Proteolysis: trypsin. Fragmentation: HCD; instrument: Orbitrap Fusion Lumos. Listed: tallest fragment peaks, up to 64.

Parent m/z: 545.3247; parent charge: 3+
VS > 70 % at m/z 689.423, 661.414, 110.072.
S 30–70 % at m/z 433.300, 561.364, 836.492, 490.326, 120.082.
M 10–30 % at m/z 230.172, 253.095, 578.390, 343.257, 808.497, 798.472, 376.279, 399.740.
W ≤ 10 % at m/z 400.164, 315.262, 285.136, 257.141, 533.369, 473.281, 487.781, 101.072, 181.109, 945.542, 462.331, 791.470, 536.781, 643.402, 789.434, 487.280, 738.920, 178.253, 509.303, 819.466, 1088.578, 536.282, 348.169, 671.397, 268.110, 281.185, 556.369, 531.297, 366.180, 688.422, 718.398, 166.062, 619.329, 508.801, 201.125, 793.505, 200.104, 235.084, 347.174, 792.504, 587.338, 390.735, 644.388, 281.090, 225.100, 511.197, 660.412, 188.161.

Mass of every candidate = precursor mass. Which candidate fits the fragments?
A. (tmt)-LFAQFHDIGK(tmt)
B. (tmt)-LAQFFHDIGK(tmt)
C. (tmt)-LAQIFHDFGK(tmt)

A
Matched b and y ions: 13 for A, 11 for B and 3 for C.

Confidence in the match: almost certain
Labelled peaks:
101.07 → Imm-Q
110.07 → Imm-H
120.08 → Imm-F
200.10 → internal-AQ
225.10 → internal-HD-CO
230.17 → cleaved tag
253.10 → internal-HD
257.14 → internal-FH-CO
285.14 → internal-FH
315.26 → a1
343.26 → b1
347.17 → internal-FAQ
366.18 → internal-HDI
376.28 → y1
390.74 → y5-H2O++
399.74 → y5++
400.16 → internal-FHD
433.30 → y2
462.33 → a2
487.28 → b6++
490.33 → b2
533.37 → a3
536.28 → b7-NH3++
561.36 → b3
643.40 → y4-H2O
644.39 → y4-NH3
661.41 → y4
689.42 → b4
798.47 → y5
808.50 → a5
819.47 → b5-NH3
836.49 → b5
945.54 → y6
1088.58 → b7